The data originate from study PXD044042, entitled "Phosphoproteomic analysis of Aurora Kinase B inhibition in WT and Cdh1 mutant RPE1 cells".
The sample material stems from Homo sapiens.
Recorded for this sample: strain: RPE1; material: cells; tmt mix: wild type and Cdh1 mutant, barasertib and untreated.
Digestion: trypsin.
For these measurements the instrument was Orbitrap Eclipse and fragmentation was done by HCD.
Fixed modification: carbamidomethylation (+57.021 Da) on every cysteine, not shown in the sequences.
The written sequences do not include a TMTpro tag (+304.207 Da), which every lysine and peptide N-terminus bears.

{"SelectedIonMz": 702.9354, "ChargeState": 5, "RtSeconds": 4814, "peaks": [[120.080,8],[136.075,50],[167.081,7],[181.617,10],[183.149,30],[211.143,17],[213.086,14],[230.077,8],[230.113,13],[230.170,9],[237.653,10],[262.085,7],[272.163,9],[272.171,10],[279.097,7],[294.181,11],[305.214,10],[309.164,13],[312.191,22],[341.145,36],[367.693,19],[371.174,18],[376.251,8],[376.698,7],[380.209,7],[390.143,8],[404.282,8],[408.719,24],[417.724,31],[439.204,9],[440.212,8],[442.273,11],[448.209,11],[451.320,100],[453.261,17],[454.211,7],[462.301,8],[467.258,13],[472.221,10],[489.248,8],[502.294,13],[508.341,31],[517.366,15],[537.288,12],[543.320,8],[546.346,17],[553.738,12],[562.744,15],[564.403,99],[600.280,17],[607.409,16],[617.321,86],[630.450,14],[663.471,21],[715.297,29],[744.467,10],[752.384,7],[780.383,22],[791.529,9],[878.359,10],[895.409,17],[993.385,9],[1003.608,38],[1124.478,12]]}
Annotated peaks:
mz,ion
451.320,y1 +K
564.403,y2 +I
663.471,y3 +V
791.529,y4 +Q
1003.608,y6 +PD
376.251,b1 +A
715.297,b4 +S(ph)GD
878.359,b5 +Y
993.385,b6 +D
502.294,b3-H3PO4
617.321,b4-H3PO4
780.383,b5-H3PO4
895.409,b6-H3PO4
1124.478,b8-H3PO4
183.149,PI-CO internal
211.143,PI internal
213.086,PD internal
230.077,DN internal
230.113,TQ internal
262.085,CT internal
279.097,DY internal
294.181,PIT-H2O internal
312.191,PIT internal
341.145,QPD internal
371.174,PLC internal
390.143,CTQ internal
440.212,PDQV internal
472.221,TPLC internal
600.280,PLCTQ internal
136.075,immonium Y
305.214,tag ion
ID: AS(ph)GDYDNDCTNPITPLCTQPDQVIK
Confidence: 0.90
Could also be: none
Mods: phosphorylation on S2 | Calculated monoisotopic mass: 3509.6341 Da | Share of listed intensity explained: 65% | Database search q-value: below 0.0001 | Source protein: WD repeat-containing protein 48 (WDR48, Q8TAF3) | Protein positions: 334-358 | Species: Homo sapiens | Measured neutral mass: 3509.641 Da